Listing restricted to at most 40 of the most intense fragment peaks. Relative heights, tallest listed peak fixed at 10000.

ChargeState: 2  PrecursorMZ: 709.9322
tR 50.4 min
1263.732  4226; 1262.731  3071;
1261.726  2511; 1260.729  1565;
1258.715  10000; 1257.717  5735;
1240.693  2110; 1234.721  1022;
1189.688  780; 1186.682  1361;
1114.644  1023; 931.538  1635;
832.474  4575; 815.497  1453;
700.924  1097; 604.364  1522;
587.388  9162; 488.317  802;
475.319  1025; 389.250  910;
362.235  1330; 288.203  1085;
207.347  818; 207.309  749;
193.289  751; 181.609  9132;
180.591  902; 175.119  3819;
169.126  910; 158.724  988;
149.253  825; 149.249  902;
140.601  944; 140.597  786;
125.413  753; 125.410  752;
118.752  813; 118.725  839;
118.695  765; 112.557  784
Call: (+304.21)-GLELDVVTIR
ID confidence: 0.99
Also possible: n/a
Mods: a TMTpro tag on the N-terminus
Molecular formula: C57[13C]7H112N14[15N]2O19
Monoisotopic mass: 1417.8465 Da
Intensity explained: 34%
Bond coverage: 8 of 9
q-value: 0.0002
From protein: Centromere protein F (CENPF, P49454)
Protein positions: 2382-2391
Taxon: Homo sapiens
Measured neutral mass: 1417.850 Da
Peaks accounted for: 175.119 y1, 288.203 y2, 362.235 b1, 389.250 y3, 475.319 b2, 488.317 y4, 587.388 y5, 604.364 b3, 700.924 prec-H2O++, 815.497 y7, 832.474 b5, 931.538 b6

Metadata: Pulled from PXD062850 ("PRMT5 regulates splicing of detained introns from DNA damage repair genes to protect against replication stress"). The biological source of the sample is Homo sapiens. Recorded for this sample: material: Merkel cell carcinoma cells. The proteins were cleaved with trypsin. Mass spectrometer: Orbitrap Eclipse. Fragmentation method: HCD.